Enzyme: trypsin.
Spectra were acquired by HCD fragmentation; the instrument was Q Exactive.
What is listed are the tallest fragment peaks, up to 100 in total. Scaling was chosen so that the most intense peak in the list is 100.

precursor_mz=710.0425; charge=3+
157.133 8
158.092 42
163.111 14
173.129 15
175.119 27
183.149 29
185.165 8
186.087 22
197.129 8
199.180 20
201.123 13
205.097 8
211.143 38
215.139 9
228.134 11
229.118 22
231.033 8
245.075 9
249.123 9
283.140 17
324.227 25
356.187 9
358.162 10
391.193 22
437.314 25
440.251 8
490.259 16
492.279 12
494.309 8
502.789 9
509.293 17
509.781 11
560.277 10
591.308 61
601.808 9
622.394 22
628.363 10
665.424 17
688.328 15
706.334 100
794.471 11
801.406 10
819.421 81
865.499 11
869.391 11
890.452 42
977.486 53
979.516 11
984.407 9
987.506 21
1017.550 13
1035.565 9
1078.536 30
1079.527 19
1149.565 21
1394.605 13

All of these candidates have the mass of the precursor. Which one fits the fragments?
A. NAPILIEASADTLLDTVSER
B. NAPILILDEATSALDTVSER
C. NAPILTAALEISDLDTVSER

B, i.e. NAPILILDEATSALDTVSER. Matched ions (b and y): 9 for A, 13 for B and 9 for C.

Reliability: 0.99
Annotated peaks: [(706.334, "y_6"), (819.421, "y_7"), (591.308, "y_5"), (977.486, "y_9"), (890.452, "y_8"), (158.092, "a_2"), (211.143, "int(PI)"), (1078.536, "y_10"), (183.149, "int(PI-CO)"), (175.119, "y_1"), (437.314, "int(PILI)"), (324.227, "int(PIL)"), (391.193, "y_3"), (622.394, "b_6"), (229.118, "int(LD)"), (186.087, "b_2"), (1149.565, "y_11"), (665.424, "int(PILILD)"), (283.140, "b_3"), (490.259, "y_4"), (173.129, "int(TV-CO)"), (688.328, "y_6-H2O"), (201.123, "int(TV)"), (492.279, "b_5-NH3"), (358.162, "int(LDE)"), (801.406, "y_7-H2O"), (245.075, "int(DE)")]